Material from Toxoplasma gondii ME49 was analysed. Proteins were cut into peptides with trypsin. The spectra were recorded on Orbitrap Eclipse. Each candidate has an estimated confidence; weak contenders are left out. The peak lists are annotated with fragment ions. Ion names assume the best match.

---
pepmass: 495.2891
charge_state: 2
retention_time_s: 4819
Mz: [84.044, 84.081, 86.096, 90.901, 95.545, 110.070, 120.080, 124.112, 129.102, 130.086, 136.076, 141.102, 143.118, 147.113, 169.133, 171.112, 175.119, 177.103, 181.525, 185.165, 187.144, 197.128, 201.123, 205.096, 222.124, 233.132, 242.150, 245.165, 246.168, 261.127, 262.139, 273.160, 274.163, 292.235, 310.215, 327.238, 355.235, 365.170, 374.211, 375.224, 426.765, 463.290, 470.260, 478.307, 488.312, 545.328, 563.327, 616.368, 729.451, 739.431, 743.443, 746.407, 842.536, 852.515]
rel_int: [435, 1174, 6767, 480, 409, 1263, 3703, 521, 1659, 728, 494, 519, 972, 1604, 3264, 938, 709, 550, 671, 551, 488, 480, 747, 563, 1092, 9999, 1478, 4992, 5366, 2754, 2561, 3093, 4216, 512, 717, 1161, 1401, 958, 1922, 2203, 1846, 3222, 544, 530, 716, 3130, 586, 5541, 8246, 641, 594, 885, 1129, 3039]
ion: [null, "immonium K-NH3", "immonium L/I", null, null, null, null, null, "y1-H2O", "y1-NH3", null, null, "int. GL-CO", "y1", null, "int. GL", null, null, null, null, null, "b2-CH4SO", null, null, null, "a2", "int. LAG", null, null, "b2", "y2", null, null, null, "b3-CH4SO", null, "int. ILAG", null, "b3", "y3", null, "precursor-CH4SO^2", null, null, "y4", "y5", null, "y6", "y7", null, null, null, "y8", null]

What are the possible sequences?
M[+15.9949]ILAGLLDK
ID confidence: 99%